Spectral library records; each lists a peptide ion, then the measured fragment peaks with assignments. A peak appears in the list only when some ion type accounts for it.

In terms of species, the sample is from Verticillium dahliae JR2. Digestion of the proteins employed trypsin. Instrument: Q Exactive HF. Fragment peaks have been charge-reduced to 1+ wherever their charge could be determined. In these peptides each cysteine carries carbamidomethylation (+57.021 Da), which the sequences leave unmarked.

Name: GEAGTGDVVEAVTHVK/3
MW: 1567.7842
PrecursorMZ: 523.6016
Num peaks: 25
110.072 11 immonium H
129.067 6 internal AG
129.103 41 y1-H2O
130.087 7 y1-NH3
147.113 11 y1
159.077 100 a2
173.092 8 internal EA-CO
187.071 83 b2
201.088 6 internal EA
230.115 6 a3
239.113 11 internal TH
246.182 9 y2
258.108 9 b3
272.123 8 internal GDV
274.104 12 internal TGD
331.126 10 internal GTGD
383.238 8 y3
484.290 34 y4
583.359 28 y5
654.389 39 y6
669.279 7 b8-H2O
765.422 14 y7-H2O
783.435 86 y7
882.508 55 y8
981.563 10 y9
Chance of being right: 99%

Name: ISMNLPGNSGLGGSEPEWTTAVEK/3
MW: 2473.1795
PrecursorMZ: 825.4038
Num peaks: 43
184.071 2 internal NS-H2O
199.108 6 internal EP-CO
200.139 7 internal NL-CO
201.124 4 b2
202.083 2 internal NS
219.080 2 internal SM
227.103 16 internal EP
228.134 3 internal NL
246.090 8 internal MN
258.145 9 y2-H2O
269.123 8 internal PGN
276.155 7 y2
314.152 3 b3-H2O
333.123 18 internal SMN
356.158 6 internal PGNS
359.177 2 internal MNL
375.221 12 y3
413.180 10 internal PEW
418.210 10 a4
428.198 4 b4-H2O
446.205 22 b4
446.262 2 y4
526.261 9 internal PGNSGL
530.769 17 y9^2
542.262 4 b5-NH3
547.309 8 y5
559.293 16 b5
648.361 14 y6
686.311 3 internal PEWTTA
810.373 4 b8-NH3
834.438 30 y7
949.446 2 y19-H2O^2
954.445 2 b10-NH3
963.474 10 y8
971.451 5 b10
1042.507 5 y9-H2O
1060.532 100 y9
1180.574 14 b13-H2O
1181.552 9 b13-NH3
1189.553 7 y10
1276.590 4 y11
1390.653 13 y13
1915.884 13 y19
Chance of being right: 99%

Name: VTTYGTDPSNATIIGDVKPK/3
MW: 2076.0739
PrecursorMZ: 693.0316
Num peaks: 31
147.113 9 y1
157.098 10 internal PS-CO
173.129 42 a2
183.113 34 b2-H2O
185.092 21 internal PS
186.089 6 internal NA
187.144 70 internal TI-CO
201.124 26 b2
215.139 11 internal TI
221.091 8 internal YG
226.155 18 y2-H2O
228.170 6 internal VK
244.165 69 y2
281.126 6 internal PSN-H2O
284.160 39 b3-H2O
299.137 10 internal PSN
322.137 6 internal TYG
370.171 11 internal PSNA
372.259 21 y3
385.208 18 internal IGDV
437.170 7 internal YGTD
471.329 34 y4
643.378 91 y6
756.462 100 y7
869.541 30 y8
888.471 7 y17^2
970.602 38 y9
1041.625 21 y10
1107.477 5 b11
1190.521 7 b12-H2O
1339.748 73 y13
Chance of being right: 99%

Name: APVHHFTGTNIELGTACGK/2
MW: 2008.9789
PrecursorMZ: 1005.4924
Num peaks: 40
141.102 4 a2
169.097 4 b2
204.135 16 y2
250.156 5 b3-H2O
275.126 14 internal HH
334.186 4 internal PVH
346.155 3 y3-H2O
364.165 51 y3
377.230 14 a4
405.225 34 b4
435.203 25 y4
514.291 19 a5
536.246 7 y5
542.284 20 b5
593.273 47 y6
652.829 3 b12^2
689.356 27 b6
706.359 30 y7
709.355 5 b13^2
772.380 4 b7-H2O
790.399 6 b7
803.392 4 y15^2
835.398 19 y8
863.411 4 y16-NH3^2
871.906 6 y16^2
948.478 7 b9
1062.512 21 b10
1175.583 6 b11
1220.594 13 y12
1304.617 21 b12
1321.650 24 y13
1417.705 14 b13
1468.713 27 y14
1474.736 4 b14
1575.782 4 b15
1587.754 5 y15-H2O
1605.773 64 y15
1628.797 7 b16-H2O
1646.821 5 b16
2009.981 100 precursor
Chance of being right: 99%